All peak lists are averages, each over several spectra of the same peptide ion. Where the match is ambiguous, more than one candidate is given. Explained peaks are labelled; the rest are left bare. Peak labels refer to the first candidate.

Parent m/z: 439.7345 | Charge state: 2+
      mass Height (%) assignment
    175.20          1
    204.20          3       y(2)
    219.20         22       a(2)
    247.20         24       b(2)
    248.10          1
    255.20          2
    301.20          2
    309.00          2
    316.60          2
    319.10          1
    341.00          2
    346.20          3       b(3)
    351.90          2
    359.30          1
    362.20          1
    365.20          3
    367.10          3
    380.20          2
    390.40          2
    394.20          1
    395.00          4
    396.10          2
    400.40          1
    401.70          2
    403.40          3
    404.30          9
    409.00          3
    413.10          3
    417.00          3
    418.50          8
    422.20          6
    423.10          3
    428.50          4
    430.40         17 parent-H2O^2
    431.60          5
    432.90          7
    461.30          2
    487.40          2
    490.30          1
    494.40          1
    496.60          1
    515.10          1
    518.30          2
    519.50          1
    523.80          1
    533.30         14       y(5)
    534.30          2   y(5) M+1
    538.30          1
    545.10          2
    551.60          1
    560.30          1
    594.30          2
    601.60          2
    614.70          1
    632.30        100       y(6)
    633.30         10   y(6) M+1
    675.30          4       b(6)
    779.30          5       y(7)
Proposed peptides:
* VFVDVDGK | near certain, 99%
Elemental formula: C40H63N9O13; Protein match: NADH-cytochrome b5 reductase 1 (cbr1, O74557); Position in protein: 100-107; Protein's organism: Schizosaccharomyces pombe; Residues whose order the peaks leave open: D4-D6, G7-K8

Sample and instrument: Species sampled: Schizosaccharomyces pombe. Fragmentation was carried out by CID. The fragment scans are low resolution (about ±0.5 m/z).